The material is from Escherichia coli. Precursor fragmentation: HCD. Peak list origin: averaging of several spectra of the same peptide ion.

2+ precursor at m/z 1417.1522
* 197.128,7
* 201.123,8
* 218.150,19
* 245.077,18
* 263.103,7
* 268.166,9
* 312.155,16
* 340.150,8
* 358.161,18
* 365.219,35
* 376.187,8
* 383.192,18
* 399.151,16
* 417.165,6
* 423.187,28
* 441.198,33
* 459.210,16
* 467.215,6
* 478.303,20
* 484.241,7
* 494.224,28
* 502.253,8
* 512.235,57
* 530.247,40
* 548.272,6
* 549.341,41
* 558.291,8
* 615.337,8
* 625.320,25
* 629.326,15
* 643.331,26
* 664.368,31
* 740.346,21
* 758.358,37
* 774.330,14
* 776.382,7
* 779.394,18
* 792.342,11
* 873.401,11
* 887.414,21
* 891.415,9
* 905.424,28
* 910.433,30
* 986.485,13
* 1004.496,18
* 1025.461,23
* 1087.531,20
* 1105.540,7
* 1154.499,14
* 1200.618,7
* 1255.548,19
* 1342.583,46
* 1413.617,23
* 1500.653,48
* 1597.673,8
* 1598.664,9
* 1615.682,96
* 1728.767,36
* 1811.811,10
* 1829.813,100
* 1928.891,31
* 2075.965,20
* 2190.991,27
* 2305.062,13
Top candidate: EDLTALDFVTIDSASTEDMDDALFAK
Reliability: secure, 99%
Close rivals: none
PTMs: none; Monoisotopic mass: 2832.2899 Da; Species: Escherichia coli
Annotated peaks: 201.123 y2-NH3+, 218.150 y2+, 245.077 b2+, 263.103 int(DF), 340.150 b3-H2O+, 358.161 b3+, 365.219 y3+, 376.187 int(LDF), 441.198 b4-H2O+, 459.210 b4+, 478.303 y4+, 502.253 a5+, 512.235 b5-H2O+, 530.247 b5+, 549.341 y5+, 615.337 a6+, 625.320 b6-H2O+, 643.331 b6+, 664.368 y6+, 740.346 b7-H2O+, 758.358 b7+, 779.394 y7+, 887.414 b8-H2O+, 905.424 b8+, 910.433 y8+, 986.485 b9-H2O+, 1004.496 b9+, 1025.461 y9+, 1087.531 b10-H2O+, 1105.540 b10+, 1154.499 y10+, 1200.618 b11-H2O+, 1255.548 y11+, 1342.583 y12+, 1413.617 y13+, 1500.653 y14+, 1597.673 y15-H2O+, 1598.664 y15-NH3+, 1615.682 y15+, 1728.767 y16+, 1811.811 y17-H2O+, 1829.813 y17+, 1928.891 y18+, 2075.965 y19+, 2190.991 y20+